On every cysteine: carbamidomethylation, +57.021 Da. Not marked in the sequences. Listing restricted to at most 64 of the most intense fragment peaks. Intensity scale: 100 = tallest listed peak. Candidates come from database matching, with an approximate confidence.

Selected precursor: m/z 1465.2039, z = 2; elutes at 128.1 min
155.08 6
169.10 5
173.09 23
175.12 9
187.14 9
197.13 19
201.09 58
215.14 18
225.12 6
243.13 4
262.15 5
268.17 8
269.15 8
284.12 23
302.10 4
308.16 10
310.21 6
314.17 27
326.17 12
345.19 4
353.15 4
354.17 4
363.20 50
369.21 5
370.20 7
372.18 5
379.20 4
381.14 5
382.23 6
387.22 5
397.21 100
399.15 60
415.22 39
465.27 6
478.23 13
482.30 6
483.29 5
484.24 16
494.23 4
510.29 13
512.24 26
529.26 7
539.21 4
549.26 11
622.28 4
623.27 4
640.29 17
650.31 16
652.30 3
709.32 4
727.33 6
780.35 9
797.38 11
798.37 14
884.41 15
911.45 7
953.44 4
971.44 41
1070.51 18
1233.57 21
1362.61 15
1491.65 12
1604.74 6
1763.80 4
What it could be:
* AELTIPADDIQSAIEEYVSSFTADTSR	99%
Molecular formula: C126H197N31O49
Monoisotopic mass: 2928.3876 Da
Matched intensity: 80%
Backbone bonds with an ion: 17 of 26
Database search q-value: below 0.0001
Protein match: ATP synthase subunit alpha (atpA, P9WPU7)
Protein positions: 2-28
Taxon: Mycobacterium tuberculosis
Order not shown by the fragments: A1-E2, I5-A13
Annotated peaks:
y1: 175.12
y2: 262.15
y3: 363.20
y4: 478.23
y5: 549.26
y6: 650.31
y7: 797.38
y8: 884.41
y9: 971.44
y10: 1070.51
y11: 1233.57
y12: 1362.61
y13: 1491.65
y14: 1604.74
b2: 201.09
b3: 314.17
b4: 415.22
y3-H2O: 345.19
y7-NH3: 780.35
y9-H2O: 953.44
b4-H2O: 397.21
b5-H2O: 510.29
a2: 173.09
a4: 387.22
int. PA: 169.10
int. LT-CO: 187.14
int. LT-H2O: 197.13
int. LT: 215.14
int. EL-H2O: 225.12
int. EL: 243.13
int. PAD: 284.12
int. ADD: 302.10
int. IEE-H2O: 354.17
int. IEE: 372.18
int. PADD: 399.15
int. PADDI: 512.24
int. PADDIQ: 640.29

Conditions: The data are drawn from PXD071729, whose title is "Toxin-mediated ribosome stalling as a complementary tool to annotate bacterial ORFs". The biological material was derived from Mycobacterium tuberculosis H37Rv. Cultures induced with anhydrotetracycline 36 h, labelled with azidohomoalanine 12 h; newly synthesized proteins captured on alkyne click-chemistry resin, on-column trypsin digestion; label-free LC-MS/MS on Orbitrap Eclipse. For digestion, trypsin was used. Mass spectrometer: Orbitrap Eclipse.